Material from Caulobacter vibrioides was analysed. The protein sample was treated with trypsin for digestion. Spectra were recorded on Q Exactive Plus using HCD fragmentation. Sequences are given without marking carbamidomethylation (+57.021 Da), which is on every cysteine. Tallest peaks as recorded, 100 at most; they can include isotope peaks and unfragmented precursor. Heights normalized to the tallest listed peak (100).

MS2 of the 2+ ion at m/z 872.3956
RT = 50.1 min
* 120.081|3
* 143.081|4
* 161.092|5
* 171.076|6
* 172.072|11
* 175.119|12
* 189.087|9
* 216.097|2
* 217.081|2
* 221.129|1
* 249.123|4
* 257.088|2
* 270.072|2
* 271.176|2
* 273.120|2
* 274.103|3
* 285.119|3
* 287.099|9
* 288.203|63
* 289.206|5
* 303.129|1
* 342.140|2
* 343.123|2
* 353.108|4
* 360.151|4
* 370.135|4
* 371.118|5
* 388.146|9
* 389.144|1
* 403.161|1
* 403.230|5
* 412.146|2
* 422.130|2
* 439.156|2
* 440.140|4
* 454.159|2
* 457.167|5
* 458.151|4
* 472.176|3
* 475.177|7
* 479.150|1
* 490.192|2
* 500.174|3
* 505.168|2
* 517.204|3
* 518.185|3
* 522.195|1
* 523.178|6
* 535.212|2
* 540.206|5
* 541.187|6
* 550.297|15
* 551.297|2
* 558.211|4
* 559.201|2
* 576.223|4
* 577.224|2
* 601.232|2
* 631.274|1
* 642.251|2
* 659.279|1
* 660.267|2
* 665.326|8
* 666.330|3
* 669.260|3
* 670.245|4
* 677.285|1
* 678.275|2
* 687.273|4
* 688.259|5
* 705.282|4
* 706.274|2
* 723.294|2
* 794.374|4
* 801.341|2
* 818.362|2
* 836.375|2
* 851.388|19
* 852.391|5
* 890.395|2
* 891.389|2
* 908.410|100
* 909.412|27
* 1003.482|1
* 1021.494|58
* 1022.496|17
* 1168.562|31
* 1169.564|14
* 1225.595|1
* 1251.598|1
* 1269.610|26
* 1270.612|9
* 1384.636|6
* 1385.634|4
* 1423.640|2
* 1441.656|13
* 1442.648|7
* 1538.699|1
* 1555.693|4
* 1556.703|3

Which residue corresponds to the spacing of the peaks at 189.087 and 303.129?
Spacing 114.042 -> asparagine (N), residue mass 114.043.

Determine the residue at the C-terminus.
Arginine, i.e. R.

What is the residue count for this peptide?
16 amino acid residues.

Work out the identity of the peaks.
imm. F 120.081
a2+ 161.092
b2-H2O+ 171.076
internal NG 172.072
y1+ 175.119
b2+ 189.087
internal TN 216.097
internal DT 217.081
internal TF-CO 221.129
internal TF 249.123
y2-NH3+ 271.176
internal TNG 273.120
internal GDT 274.103
b3-H2O+ 285.119
internal NGD 287.099
y2+ 288.203
y2+ isotope 289.206
b3+ 303.129
b4-H2O+ 342.140
b4-NH3+ 343.123
b4+ 360.151
internal TNGD 388.146
y3+ 403.230
b5-H2O+ 457.167
b5-NH3+ 458.151
b5+ 475.177
y4+ 550.297
y4+ isotope 551.297
b6-H2O+ 558.211
b6-NH3+ 559.201
b6+ 576.223
b6+ isotope 577.224
y5+ 665.326
y5+ isotope 666.330
b7-H2O+ 705.282
b7-NH3+ 706.274
b7+ 723.294
y6+ 794.374
b8-H2O+ 818.362
b8+ 836.375
y7+ 851.388
y7+ isotope 852.391
y8-H2O+ 890.395
y8-NH3+ 891.389
y8+ 908.410
y8+ isotope 909.412
y9-H2O+ 1003.482
y9+ 1021.494
y9+ isotope 1022.496
y10+ 1168.562
y10+ isotope 1169.564
y11-H2O+ 1251.598
y11+ 1269.610
y11+ isotope 1270.612
y12+ 1384.636
y12+ isotope 1385.634
y13-H2O+ 1423.640
y13+ 1441.656
y13+ isotope 1442.648
y14+ 1555.693
y14+ isotope 1556.703

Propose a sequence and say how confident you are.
{"STNGDTFLGGEDFDLR": "99%"}

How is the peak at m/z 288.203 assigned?
It is y2+ at m/z 288.203: the last 2 residues (LR), charge 1+.